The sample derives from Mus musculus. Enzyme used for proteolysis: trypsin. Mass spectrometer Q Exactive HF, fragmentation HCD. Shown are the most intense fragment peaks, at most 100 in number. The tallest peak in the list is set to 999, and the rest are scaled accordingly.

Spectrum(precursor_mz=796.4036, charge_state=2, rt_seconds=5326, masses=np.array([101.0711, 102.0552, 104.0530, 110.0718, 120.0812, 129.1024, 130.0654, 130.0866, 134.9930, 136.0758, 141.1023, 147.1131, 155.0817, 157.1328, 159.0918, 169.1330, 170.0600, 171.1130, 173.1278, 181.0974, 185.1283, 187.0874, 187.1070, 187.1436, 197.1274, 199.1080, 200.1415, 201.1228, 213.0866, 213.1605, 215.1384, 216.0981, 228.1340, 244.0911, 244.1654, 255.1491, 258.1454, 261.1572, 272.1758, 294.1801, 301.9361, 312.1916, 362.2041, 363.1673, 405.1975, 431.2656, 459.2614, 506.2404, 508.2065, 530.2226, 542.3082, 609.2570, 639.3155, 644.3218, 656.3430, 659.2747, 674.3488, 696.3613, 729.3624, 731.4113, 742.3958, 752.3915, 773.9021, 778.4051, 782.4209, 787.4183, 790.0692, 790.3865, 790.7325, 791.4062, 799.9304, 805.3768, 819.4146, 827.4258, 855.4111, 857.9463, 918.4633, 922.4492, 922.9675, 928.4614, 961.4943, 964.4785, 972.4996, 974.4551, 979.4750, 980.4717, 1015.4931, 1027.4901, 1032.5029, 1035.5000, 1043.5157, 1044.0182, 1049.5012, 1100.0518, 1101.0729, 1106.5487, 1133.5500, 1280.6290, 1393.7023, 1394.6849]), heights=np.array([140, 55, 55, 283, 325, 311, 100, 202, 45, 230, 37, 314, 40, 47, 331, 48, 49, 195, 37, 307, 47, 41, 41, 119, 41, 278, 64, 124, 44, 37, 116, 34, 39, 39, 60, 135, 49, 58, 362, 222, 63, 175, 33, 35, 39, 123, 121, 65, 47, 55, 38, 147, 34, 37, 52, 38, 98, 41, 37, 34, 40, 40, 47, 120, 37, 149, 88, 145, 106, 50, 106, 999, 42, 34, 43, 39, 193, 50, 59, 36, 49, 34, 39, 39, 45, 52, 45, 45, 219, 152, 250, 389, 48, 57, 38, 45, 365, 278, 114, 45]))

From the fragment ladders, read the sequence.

Neutral precursor mass: 1590.793 Da, from m/z 796.4036 at charge 2+.

y series, read from the C-terminus, starting from water plus a proton (19.018):
y1 147.1131: +128.0953 = K
y3 405.1975: +258.0844 = a gap consistent with E + E
y4 508.2065: +103.0090 = C
y5 609.2570: +101.0505 = T
y7 805.3768: +196.1198 = possibly P + V
y8 918.4633: +113.0865 = L/I
y9 1032.5029: +114.0396 = N
y10 1133.5500: +101.0471 = T
y11 1280.6290: +147.0790 = F
y12 1393.7023: +113.0733 = L/I
From: last y ion; to: whole peptide (MH+); difference: 198.10 = possibly P + T

b fragments, read from the N-terminus, starting with one proton (1.007):
b2 199.1080: +198.1007 = possibly P + T
b3 312.1916: +113.0836 = L/I
b4 459.2614: +147.0698 = F
b6 674.3488: +215.0874 = possibly N + T, or Q + S

So far the sequence reads [198.1007 Da]LFTNL[196.1198 Da]TC[258.0844 Da]K, with masses in place of the unread parts. L = Leu or Ile.

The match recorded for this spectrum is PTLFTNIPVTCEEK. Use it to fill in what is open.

198.1007 Da is PT, whose residues add up to 198.100.
196.1198 Da is PV, whose residues add up to 196.121.
258.0844 Da is EE, whose residues add up to 258.085.
Peptide mass: 1590.796 Da (calculated).

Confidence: very strong
Identified fragments:
805.3768: y7
1133.5500: y10
120.0812: imm F
147.1131: y1
129.1024: y1-H2O
181.0974: b2-H2O
199.1080: b2
1280.6290: y11
294.1801: b3-H2O
1032.5029: y9
130.0866: y1-NH3
171.1130: a2
918.4633: y8
312.1916: b3
609.2570: y5
201.1228: internal-VT
431.2656: a4
459.2614: b4
187.1436: internal-TL-CO
215.1384: internal-TL
1393.7023: y12
674.3488: b6
200.1415: internal-NI-CO
102.0552: imm E
656.3430: b6-H2O
258.1454: y2-H2O
169.1330: internal-PV-CO
508.2065: y4
197.1274: internal-PV
228.1340: internal-NI
405.1975: y3
659.2747: internal-PVTCEE
173.1278: internal-VT-CO
363.1673: internal-FTN
216.0981: internal-TN